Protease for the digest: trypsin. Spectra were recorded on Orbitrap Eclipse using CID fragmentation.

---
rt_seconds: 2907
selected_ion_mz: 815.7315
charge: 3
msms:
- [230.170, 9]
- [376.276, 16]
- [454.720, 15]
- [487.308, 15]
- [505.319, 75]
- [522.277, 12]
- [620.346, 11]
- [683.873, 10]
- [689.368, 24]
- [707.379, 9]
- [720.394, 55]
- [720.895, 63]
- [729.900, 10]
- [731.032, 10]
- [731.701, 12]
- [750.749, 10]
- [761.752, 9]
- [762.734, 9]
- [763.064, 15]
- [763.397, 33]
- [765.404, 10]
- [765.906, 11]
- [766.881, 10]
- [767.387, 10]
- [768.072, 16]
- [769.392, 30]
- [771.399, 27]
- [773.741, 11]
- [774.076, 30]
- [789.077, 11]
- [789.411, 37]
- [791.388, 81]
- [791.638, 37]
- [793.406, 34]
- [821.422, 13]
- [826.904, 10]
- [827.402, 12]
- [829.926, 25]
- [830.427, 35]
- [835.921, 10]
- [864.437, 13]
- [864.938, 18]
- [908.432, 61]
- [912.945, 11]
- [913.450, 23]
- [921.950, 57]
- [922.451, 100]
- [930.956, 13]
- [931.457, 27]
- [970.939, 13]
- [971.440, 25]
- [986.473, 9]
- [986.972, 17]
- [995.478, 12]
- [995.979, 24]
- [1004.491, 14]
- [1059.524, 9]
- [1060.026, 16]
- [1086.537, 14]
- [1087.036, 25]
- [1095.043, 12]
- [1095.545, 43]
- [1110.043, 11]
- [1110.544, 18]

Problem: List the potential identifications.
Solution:
1) (tmt)-YERDDTK(tmt)YES(ph)DEK(tmt) (secure)

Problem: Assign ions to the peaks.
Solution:
ion	m/z
tag ion	230.17
y1	376.28
b5^2	454.72
y2-H2O	487.31
y2	505.32
b2	522.28
y3	620.35
b7^2	683.87
y4-H3PO4	689.37
y8-H3PO4^2	720.39
y8-H3PO4^2 iso1	720.90
b8^2	765.40
b8^2 iso1	765.91
b4	793.41
b9^2	829.93
b9^2 iso1	830.43
b10-H3PO4^2	864.44
b10-H3PO4^2 iso1	864.94
b5	908.43
b11-H3PO4^2	921.95
b11-H3PO4^2 iso1	922.45
b11^2	970.94
b11^2 iso1	971.44
b12-H3PO4^2	986.47
b12-H3PO4^2 iso1	986.97

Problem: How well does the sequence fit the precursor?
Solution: theoretical_mz=815.7312; error=+0.4 ppm.

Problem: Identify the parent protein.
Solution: Ubiquitin-like protein, putative (PF3D7_0922100, Q8I2T2), residues 365 to 377.

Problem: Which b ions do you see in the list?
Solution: b2, b4, b5, b7, b8, b9 and b11.

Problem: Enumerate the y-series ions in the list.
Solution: y1, y2 and y3.